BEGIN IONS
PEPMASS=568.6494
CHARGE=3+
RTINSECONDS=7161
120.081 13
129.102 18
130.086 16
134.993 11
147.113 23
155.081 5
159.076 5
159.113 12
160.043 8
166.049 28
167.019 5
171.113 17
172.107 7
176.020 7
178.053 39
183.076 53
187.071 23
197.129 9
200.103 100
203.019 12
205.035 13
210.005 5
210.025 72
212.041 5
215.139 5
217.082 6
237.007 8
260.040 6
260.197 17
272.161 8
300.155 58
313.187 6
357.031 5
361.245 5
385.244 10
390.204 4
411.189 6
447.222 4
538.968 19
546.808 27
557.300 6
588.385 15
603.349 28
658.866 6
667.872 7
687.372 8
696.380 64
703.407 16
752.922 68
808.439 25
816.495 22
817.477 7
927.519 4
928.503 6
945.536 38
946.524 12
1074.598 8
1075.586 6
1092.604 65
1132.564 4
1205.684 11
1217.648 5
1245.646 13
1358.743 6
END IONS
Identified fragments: 120.081 imm F, 129.102 y1-H2O, 130.086 y1-NH3, 147.113 y1, 159.076 int(GE-CO), 171.113 int(LG), 172.107 a2, 183.076 b2-NH3, 187.071 int(GE), 197.129 int(TL-H2O), 200.103 b2, 215.139 int(TL), 260.197 y2, 300.155 int(LGE), 313.187 b3, 361.245 y3, 390.204 int(EIF), 447.222 int(GEIF), 546.808 y9++, 588.385 y5, 603.349 y10++, 658.866 y11-H2O++, 667.872 y11++, 687.372 y12-H2O++, 696.380 y12++, 703.407 y6, 752.922 y13++, 808.439 y14-NH3++, 816.495 y7, 927.519 y8-H2O, 928.503 y8-NH3, 945.536 y8, 1074.598 y9-H2O, 1075.586 y9-NH3, 1092.604 y9, 1205.684 y10
Proposed sequence: AQLGEIFELDRATLK
Probability: 99%
Modifications: none
Chemical formula: C76H126N20O24
Intensity explained: 70%
Backbone bonds with an ion: 12 of 14
Source protein: Photosystem II CP47 reaction center protein (psbB, P56777)
Location: 424-438
Measured neutral mass: 1702.926 Da
Residues whose order the peaks leave open: A1-Q2, R11-A12

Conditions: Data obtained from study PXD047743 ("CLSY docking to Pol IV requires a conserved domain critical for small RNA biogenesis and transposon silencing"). Sampled organism(s): Arabidopsis thaliana. Immunoprecipitation and mass spectrometry of Pol IV complexes from Arabidopsis flowers. NRPD1-3xFLAG variants (wild type, CYC to AAA, YPMF to AAAA) were expressed in nrpd1-3 mutants to test association with CLSY proteins. Non-transgenic wild type controls were used for CLSY IPs. Sample conditions: material: flowers, immunoprecipitated. Proteins were digested with trypsin. Instrument used: Q Exactive.